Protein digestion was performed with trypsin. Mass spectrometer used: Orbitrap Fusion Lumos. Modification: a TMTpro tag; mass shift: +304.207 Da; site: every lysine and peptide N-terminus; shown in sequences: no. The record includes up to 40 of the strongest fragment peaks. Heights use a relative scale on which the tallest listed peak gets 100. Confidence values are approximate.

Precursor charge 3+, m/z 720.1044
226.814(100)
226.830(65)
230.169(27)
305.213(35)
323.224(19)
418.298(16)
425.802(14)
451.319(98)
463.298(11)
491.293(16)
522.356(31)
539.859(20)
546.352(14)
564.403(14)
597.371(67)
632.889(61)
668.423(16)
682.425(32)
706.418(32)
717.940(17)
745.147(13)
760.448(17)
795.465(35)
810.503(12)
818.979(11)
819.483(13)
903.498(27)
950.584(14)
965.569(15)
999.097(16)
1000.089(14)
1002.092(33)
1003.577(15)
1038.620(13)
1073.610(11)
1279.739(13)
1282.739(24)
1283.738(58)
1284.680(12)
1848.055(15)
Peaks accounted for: 451.319 is y(1)+ +K, 522.356 is y(2)+ +A, 795.465 is y(4)+ +AW(+15.99), 965.569 is y(6)+ +AV, 425.802 is b(2)++ +KL, 539.859 is b(4)++ +ID, 597.371 is b(5)++ +D, 632.889 is b(6)++ +A, 682.425 is b(7)++ +V, 717.940 is b(8)++ +A, 818.979 is b(9)++ +W(+15.99), 706.418 is y(3)-H2O+, 305.213 is whole tag, 819.483 is b(9)++ 13C
Best candidate: KLIDDAVAW(+15.99)AK
Certainty: good, 90%
Mods: oxidation on W9; Calculated mass: 2157.2979 Da; Error: -3.0 ppm; Explained intensity: 44%; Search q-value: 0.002